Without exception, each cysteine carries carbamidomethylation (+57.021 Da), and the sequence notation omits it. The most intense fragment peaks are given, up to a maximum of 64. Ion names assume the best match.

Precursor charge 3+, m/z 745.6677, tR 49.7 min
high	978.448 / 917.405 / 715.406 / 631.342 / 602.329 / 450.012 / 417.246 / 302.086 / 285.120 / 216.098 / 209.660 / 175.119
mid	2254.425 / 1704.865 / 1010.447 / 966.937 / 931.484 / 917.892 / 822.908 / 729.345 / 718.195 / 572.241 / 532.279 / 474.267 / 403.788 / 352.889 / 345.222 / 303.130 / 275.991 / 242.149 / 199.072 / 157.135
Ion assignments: b2 (216.098) | y1 (175.119) | y5 (602.329) | b3-H2O (285.120) | y6 (715.406) | y18-CH4SO++ (978.448) | y16++ (917.405) | y4 (474.267) | b3 (303.130) | y18++ (1010.447) | y3 (345.222) | y17++ (966.937) | internal-LQ (242.149) | y8 (931.484) | b2-NH3 (199.072)
Possible sequences: {"TNSVSAM[Oxidation]HEDDTSELQEVAR": "high, 90%"}
PTMs: oxidation on M7 | Chemical formula: C88H143N27O39S | Mass error: +2.5 ppm | Observed mass: 2233.981 Da | Order not fixed by the main ion series: T1-N2, S5-T12, S13-E14, V18-A19

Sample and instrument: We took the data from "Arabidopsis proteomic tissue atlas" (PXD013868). The sample was taken from Arabidopsis thaliana. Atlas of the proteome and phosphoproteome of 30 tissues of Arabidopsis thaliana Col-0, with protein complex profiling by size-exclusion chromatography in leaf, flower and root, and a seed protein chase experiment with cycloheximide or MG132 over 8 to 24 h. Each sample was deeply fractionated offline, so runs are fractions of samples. Experimental condition: strain: Columbia-0; genotype: wild type. The digesting enzyme was trypsin. How were the spectra acquired? On Q Exactive HF, using HCD.